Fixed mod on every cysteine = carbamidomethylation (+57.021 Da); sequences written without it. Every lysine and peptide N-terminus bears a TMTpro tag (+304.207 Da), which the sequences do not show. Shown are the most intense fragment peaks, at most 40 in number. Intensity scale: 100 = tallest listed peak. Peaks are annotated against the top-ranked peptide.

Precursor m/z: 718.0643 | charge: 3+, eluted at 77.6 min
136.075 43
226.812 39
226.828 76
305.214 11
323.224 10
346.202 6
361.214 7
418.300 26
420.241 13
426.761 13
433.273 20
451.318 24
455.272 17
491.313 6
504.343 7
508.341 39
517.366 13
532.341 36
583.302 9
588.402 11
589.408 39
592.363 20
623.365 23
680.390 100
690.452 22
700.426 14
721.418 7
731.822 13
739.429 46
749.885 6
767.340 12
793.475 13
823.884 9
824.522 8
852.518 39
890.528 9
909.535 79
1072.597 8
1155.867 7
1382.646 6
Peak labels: y1 (451.32); y2 (508.34); y3 (623.37); y4 (680.39); y5 (793.48); b2 (491.31); b3 (592.36); b4 (739.43); b5 (852.52); b6 (909.54); b7 (1072.60); b4-H2O (721.42); a5 (824.52); Y immonium (136.08); whole tag (305.21)
First choice: SVTFLGYEGTIGDGK (prob. 0.99)
Modified residues: only the fixed ones
Molecular formula: C85[13C]14H156N18[15N]4O30
Precursor mass error: +0.1 ppm
Taxon: Bdellovibrio bacteriovorus
Residues the ladder does not order: S1-V2, E8-T10

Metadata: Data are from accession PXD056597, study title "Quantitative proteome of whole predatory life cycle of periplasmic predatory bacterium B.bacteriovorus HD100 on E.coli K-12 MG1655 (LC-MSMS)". Biological source: Bdellovibrio bacteriovorus HD100. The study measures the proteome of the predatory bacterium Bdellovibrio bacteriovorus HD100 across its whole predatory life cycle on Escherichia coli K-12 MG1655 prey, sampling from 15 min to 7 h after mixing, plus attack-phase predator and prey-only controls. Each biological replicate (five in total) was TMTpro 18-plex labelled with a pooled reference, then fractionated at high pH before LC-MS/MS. Conditions of this sample: strain: HD100 and K-12 MG1655; material: cell pellet; genotype: wild type; medium: Ca/HEPES buffer. The digest was prepared with trypsin. Instrument | Orbitrap Fusion Lumos.